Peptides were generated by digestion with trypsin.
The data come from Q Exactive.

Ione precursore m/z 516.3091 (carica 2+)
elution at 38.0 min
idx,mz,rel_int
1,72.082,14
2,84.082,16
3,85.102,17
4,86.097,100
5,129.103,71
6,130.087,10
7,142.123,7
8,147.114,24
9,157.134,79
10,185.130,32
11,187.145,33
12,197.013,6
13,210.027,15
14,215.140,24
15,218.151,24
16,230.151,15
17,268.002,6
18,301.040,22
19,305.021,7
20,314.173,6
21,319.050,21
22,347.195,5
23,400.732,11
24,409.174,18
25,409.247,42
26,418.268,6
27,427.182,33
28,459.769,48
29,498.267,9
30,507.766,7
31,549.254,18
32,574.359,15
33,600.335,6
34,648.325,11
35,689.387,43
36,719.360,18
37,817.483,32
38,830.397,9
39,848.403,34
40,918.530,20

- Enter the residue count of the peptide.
  10 residues long.

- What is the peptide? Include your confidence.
  ITKDGVTVAK (prob. 99%)

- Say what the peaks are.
  imm V (72.082), imm K-NH3 (84.082), imm L/I (86.097), y1-H2O (129.103), y1-NH3 (130.087), y1 (147.114), a2 (187.145), b2 (215.140), y2 (218.151), TK internal (230.151), y8-NH3²⁺ (400.732), y8²⁺ (409.247), y4 (418.268), y9²⁺ (459.769), y6 (574.359), y7 (689.387), y8 (817.483), y9 (918.530)